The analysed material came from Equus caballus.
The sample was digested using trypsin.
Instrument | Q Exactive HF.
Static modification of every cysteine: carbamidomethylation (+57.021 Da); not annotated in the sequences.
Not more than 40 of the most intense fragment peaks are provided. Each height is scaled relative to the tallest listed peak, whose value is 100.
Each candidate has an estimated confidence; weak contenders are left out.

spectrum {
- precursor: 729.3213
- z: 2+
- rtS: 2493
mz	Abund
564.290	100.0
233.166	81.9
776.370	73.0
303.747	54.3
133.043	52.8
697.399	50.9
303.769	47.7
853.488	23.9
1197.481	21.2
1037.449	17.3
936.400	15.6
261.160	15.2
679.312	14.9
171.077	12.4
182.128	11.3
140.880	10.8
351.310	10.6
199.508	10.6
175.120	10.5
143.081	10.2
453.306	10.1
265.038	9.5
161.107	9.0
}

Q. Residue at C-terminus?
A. Arginine (R).

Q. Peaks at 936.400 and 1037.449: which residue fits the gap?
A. Delta = 101.049; match: threonine (T) (residue mass 101.048).

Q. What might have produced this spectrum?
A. FICTCPDGFQGR
Reliability: 0.99

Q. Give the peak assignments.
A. {"133.043": "Imm-C(cam)", "175.120": "y1", "233.166": "a2", "261.160": "b2", "564.290": "y5", "679.312": "y6", "776.370": "y7", "936.400": "y8", "1037.449": "y9", "1197.481": "y10"}

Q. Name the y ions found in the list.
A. y1, y5, y6, y7, y8, y9 and y10.

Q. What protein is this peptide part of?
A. Factor VII-activating protease (HABP2, A0A5F5PJC3), residues 133 to 144.

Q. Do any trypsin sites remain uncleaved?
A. There are none.

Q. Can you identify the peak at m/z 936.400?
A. m/z 936.400 is labelled y8, which refers to the last 8 residues (CPDGFQGR), charge 1+.